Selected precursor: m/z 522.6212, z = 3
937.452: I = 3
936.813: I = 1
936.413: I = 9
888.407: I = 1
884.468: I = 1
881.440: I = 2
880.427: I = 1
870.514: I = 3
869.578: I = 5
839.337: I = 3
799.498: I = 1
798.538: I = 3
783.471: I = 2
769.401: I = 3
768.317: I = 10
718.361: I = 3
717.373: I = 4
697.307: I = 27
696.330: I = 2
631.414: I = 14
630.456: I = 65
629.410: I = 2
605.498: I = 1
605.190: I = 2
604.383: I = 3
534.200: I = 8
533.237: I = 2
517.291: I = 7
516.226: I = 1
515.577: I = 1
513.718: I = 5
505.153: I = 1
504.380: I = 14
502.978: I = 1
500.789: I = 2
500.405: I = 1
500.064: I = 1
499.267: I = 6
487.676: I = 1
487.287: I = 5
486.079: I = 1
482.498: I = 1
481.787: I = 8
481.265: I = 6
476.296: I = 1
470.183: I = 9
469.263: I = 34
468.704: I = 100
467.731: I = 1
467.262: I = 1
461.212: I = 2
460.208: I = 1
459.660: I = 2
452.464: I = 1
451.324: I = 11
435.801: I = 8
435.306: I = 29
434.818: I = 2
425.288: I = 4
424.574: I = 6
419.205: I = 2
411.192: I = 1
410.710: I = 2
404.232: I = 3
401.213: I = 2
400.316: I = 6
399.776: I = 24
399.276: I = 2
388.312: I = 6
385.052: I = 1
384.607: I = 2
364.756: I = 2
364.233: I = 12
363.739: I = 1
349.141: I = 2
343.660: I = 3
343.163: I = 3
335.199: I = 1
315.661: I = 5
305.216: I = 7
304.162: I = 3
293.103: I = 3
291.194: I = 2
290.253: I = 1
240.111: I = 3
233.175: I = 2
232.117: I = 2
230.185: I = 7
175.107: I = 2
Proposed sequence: [TMTpro]-VLLPAAYDDER
ID confidence: firm
Could also be: none
Molecular formula: C64[13C]7H113N15[15N]2O22 | Calculated mass: 1564.8422 Da | Precursor mass error: -0.3 ppm | Matched intensity: 38% | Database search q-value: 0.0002 | Protein match: DNA polymerase III subunit gamma/tau (dnaX, A0A291QBS3) | Position in protein: 371-381 | Observed mass: 1564.842 Da | Order not shown by the fragments: V1-L3, E10-R11
Ion assignments: [(468.704, "y8++"), (630.456, "b3+"), (768.317, "y6+"), (936.413, "y8+"), (534.200, "y4+"), (305.216, "intact tag"), (869.578, "b6+"), (839.337, "y7+"), (798.538, "b5+"), (304.162, "y2+"), (349.141, "y5++"), (460.208, "y8-NH3++"), (516.226, "y9-H2O++")]

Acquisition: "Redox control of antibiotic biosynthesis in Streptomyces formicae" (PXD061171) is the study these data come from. In terms of species, the sample is from Streptomyces formicae. Recorded for this sample: material: whole-cell biomass; medium: SFM agar; time: 5 days growth. Protease for the digest: trypsin. Precursors were fragmented using CID; instrument: Orbitrap Eclipse.